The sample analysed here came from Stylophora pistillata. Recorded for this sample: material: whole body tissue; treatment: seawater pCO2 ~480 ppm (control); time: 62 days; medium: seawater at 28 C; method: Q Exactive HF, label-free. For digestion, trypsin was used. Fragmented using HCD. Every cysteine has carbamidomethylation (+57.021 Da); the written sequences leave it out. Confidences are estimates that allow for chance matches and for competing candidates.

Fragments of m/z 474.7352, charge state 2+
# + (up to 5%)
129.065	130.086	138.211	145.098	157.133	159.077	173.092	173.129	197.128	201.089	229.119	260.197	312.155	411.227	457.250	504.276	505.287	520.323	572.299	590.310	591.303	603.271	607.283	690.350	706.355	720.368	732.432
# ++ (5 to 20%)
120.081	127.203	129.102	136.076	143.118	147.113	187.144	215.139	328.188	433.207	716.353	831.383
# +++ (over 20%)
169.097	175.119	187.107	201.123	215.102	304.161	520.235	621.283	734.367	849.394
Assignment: VDLTSEER
Assignment confidence: very high, 99%
Calculated mass: 947.4560 Da | Error: -0.2 ppm | Matched intensity: 80% | Cleavages seen: 7 of 7 | Source protein: 14-3-3-like protein 2 (ftt-2, A0A2B4SWS6) | Order not fixed by the main ion series: none
Peak identities: 175.119 [y1], 187.107 [a2], 187.144 [int(LT-CO)], 197.128 [int(LT-H2O)], 201.123 [int(DL-CO)], 215.102 [b2], 215.139 [int(LT)], 229.119 [int(DL)], 304.161 [y2], 328.188 [b3], 411.227 [b4-H2O], 433.207 [y3], 520.235 [y4], 603.271 [y5-H2O], 621.283 [y5], 716.353 [y6-H2O], 734.367 [y6], 831.383 [y7-H2O], 849.394 [y7]